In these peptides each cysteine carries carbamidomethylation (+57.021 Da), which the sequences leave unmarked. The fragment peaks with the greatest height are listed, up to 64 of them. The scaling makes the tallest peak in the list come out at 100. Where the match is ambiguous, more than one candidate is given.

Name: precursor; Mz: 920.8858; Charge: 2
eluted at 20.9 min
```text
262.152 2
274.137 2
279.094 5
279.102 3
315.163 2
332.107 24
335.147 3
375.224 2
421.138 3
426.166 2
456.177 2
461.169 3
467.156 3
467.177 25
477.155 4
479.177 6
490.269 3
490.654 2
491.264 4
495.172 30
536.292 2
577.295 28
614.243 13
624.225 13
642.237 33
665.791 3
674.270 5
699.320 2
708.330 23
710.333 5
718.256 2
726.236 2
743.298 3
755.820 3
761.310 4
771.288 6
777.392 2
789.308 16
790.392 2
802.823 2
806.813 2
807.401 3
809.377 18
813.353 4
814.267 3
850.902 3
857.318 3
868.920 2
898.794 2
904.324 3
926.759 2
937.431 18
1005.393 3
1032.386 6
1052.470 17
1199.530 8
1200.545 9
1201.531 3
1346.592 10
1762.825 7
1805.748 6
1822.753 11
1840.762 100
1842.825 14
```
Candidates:
* TDDYFFDQTMSDISR: very high, 99%
Mods: none
Precursor error: -2.8 ppm
Matched intensity: 73%
Ions assigned:
262.152	y(2)
279.094	internal-DY
332.107	b(3)
426.166	internal-DYF
467.177	a(4)
477.155	b(4)-H2O
490.269	y(4)
495.172	b(4)
577.295	y(5)
614.243	a(5)
624.225	b(5)-H2O
642.237	b(5)
708.330	y(6)
761.310	a(6)
771.288	b(6)-H2O
789.308	b(6)
809.377	y(7)
904.324	b(7)
937.431	y(8)
1032.386	b(8)
1052.470	y(9)
1199.530	y(10)
1346.592	y(11)
1840.762	p

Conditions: The sample comes from Akkermansia muciniphila ATCC BAA-835. Conditions of this sample: strain: ATCC BAA-835; treatment: monoculture; medium: BHI base medium; material: cell pellet; time: 24 h. Cleaved with trypsin. For these measurements the instrument was timsTOF Pro.